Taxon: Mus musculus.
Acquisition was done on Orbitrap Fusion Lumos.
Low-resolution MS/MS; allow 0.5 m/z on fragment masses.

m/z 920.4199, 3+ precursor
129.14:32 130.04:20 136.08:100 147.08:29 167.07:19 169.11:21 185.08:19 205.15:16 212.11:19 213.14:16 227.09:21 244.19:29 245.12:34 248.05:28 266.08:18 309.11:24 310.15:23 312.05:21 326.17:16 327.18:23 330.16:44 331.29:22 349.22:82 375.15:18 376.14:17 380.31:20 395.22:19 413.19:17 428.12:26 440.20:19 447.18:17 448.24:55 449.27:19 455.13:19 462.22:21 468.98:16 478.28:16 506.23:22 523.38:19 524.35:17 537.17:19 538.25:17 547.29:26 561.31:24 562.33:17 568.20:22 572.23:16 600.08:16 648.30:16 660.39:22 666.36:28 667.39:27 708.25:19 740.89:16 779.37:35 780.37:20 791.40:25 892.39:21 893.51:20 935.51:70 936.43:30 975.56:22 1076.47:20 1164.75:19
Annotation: 147.08 y(1) +K, 248.05 y(2) +T, 349.22 y(3) +T, 448.24 y(4) +V, 547.29 y(5) +V, 660.39 y(6) +L, 791.40 y(7) +M, 506.23 b(5), 129.14 y(1)-H2O, 212.11 b(3)-H3PO4, 309.11 b(4)-H3PO4, 666.36 b(7)-H3PO4, 779.37 b(8)-H3PO4, 892.39 b(9)-H3PO4, 449.27 y(4) isotope, 780.37 b(8)-H3PO4 isotope
Match: AAS[Phospho]PVEELLTMEDEGNSDMLVVTTK (85%) or AASPVEELLTMEDEGNS[Phospho]DMLVVTTK (10%)
Theoretical neutral mass: 2758.2330 Da; Protein match: Tax1-binding protein 1 homolog (Tax1bp1, Q3UKC1); Protein positions: 122-146; Residues the ladder does not order: A1-V5, E6-D18